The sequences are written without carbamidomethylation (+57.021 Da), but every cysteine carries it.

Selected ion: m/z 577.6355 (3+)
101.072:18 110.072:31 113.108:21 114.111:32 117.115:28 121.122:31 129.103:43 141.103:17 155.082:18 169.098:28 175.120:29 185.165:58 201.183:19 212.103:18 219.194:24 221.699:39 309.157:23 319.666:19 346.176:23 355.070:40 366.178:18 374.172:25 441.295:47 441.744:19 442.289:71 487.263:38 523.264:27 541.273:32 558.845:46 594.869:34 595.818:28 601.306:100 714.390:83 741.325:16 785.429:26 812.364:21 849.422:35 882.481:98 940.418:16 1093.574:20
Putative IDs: {"QAVGGAGPPNPAINGSAPR": "high"}
Mods: none
Theoretical neutral mass: 1729.8860 Da
Intensity explained: 50%
Ions assigned: 175.120 is y1, 487.263 is y5, 601.306 is y6, 714.390 is y7, 785.429 is y8, 882.481 is y9, 441.744 is y9++, 1093.574 is y11, 595.818 is y12++, 541.273 is b7, 849.422 is b10, 523.264 is b7-H2O, 101.072 is a1, 141.103 is int. PA-CO, 155.082 is int. GP, 169.098 is int. PA, 212.103 is int. PN, 309.157 is int. PPN, 366.178 is int. GPPN

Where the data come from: The sample material stems from Homo sapiens. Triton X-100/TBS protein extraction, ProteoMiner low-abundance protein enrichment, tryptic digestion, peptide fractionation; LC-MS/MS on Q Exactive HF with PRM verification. Sample conditions: material: kidney tissue; method: LC-MS/MS, Q Exactive HF. Digestion enzyme: trypsin. Fragmentation by HCD.